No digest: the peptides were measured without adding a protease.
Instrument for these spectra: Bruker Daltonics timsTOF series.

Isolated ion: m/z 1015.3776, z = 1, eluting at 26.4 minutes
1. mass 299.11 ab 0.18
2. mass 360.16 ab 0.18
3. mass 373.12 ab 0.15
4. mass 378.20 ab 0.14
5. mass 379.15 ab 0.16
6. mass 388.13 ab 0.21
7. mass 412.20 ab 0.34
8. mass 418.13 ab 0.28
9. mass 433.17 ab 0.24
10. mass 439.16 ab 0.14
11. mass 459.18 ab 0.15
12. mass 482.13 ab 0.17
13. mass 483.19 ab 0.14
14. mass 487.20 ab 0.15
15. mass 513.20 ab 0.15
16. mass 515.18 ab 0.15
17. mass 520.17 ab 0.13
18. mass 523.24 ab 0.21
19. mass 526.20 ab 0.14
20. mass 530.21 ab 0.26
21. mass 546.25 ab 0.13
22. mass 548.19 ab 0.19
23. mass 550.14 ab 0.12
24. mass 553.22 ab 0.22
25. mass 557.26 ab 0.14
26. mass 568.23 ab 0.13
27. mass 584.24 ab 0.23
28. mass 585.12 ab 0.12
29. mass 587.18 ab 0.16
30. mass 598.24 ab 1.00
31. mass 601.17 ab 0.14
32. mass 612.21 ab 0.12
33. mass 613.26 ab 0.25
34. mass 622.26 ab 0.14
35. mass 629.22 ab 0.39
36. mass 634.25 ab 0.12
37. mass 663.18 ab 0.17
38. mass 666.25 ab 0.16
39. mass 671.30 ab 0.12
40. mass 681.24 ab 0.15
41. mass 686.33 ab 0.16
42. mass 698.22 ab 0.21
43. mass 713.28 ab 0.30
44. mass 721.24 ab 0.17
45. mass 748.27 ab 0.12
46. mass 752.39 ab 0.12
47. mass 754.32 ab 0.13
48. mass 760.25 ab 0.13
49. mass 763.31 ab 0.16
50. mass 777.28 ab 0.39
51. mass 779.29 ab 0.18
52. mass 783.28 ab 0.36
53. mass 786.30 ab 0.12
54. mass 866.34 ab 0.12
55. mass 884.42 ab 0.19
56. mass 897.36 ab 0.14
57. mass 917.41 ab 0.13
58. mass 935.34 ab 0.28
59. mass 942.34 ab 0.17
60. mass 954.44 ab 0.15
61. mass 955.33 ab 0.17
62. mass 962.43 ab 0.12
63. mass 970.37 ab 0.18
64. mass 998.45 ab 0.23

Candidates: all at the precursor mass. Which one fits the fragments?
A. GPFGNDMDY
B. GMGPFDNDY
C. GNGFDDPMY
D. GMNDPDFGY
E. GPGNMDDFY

Which one? D, GMNDPDFGY.

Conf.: high, 99%
Fragment matches: b4 at 418.13, y4-H2O at 483.19, a5 at 487.20, b5 at 515.18, y5 at 598.24, b6-H2O at 612.21, y6 at 713.28, b7-NH3 at 760.25, b7 at 777.28